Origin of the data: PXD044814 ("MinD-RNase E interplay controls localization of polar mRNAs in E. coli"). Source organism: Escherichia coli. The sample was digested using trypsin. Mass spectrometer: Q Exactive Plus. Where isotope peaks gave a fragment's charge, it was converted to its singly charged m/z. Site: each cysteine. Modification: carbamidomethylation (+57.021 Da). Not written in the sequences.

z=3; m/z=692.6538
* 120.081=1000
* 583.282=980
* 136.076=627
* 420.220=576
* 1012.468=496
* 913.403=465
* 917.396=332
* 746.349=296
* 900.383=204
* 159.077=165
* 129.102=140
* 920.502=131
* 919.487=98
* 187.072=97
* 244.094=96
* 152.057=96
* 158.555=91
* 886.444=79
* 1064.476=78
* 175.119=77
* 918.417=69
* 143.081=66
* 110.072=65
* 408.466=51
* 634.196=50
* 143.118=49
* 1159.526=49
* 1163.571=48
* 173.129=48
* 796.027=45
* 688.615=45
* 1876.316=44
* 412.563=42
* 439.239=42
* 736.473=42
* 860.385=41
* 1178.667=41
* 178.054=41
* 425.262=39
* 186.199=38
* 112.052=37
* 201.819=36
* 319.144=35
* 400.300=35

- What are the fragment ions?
  175.119 y1 +R, 420.220 y4 +GTS, 583.282 y5 +Y, 746.349 y6 +Y, 860.385 y7 +N, 917.396 y8 +G, 1064.476 y9 +F, 1163.571 y10 +V, 187.072 b2 +DA, 913.403 b8, 1012.468 b9 +V, 1159.526 b10 +F, 900.383 y8-17, 159.077 a2, 110.072 immonium H, 120.081 immonium F, 136.076 immonium Y

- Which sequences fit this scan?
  {"DAFLEHAEVFGNYYGTSR": "99%"}

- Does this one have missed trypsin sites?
  No missed cleavages.

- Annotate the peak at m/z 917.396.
  The annotation at m/z 917.396 is y8, which stands for the last 8 residues (GNYYGTSR), charge 1+.

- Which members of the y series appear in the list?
  y1, y4, y5, y6, y7, y8, y9 and y10.